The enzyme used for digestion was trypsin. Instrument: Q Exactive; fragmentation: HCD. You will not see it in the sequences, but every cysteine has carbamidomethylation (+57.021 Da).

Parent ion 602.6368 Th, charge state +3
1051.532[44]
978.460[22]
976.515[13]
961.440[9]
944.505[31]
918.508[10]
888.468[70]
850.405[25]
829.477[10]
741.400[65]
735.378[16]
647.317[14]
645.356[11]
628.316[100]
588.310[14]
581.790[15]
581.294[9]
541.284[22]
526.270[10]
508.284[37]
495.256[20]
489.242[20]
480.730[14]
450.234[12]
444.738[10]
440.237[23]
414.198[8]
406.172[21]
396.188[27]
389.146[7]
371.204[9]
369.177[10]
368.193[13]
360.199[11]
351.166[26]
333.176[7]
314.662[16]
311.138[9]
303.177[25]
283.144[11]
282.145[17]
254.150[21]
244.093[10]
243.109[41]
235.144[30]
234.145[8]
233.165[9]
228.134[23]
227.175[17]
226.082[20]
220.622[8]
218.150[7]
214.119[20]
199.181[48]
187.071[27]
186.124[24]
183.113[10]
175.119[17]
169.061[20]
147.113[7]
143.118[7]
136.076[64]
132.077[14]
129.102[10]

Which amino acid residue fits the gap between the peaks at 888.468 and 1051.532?
A gap of 163.064 fits tyrosine (Y), residue mass 163.063.

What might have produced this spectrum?
EGLNVNQYFISTHGAR, probability 99%

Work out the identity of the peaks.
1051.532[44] y9
978.460[22] ?
976.515[13] ?
961.440[9] ?
944.505[31] ?
918.508[10] ?
888.468[70] y8
850.405[25] ?
829.477[10] ?
741.400[65] y7
735.378[16] ?
647.317[14] y11++
645.356[11] ?
628.316[100] y6
588.310[14] ?
581.790[15] y10-NH3++
581.294[9] y10-H2O++
541.284[22] y5
526.270[10] y9++
508.284[37] ?
495.256[20] b5-H2O
489.242[20] ?
480.730[14] ?
450.234[12] ?
444.738[10] y8++
440.237[23] y4
414.198[8] b4
406.172[21] internal NQY
396.188[27] b4-H2O
389.146[7] ?
371.204[9] y7++
369.177[10] ?
368.193[13] ?
360.199[11] ?
351.166[26] ?
333.176[7] ?
314.662[16] y6++
311.138[9] internal YF
303.177[25] y3
283.144[11] internal YF-CO
282.145[17] b3-H2O
254.150[21] ?
244.093[10] ?
243.109[41] internal NQ
235.144[30] ?
234.145[8] ?
233.165[9] ?
228.134[23] internal LN
227.175[17] ?
226.082[20] ?
220.622[8] y4++
218.150[7] ?
214.119[20] internal NV
199.181[48] ?
187.071[27] b2
186.124[24] internal NV-CO
183.113[10] ?
175.119[17] y1
169.061[20] b2-H2O
147.113[7] ?
143.118[7] ?
136.076[64] Imm-Y
132.077[14] ?
129.102[10] ?

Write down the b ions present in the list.
b2 and b4.

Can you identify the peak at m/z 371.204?
m/z 371.204 is assigned as y7++, that is, the last 7 residues (ISTHGAR), charge 2+.

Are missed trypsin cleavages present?
None were missed.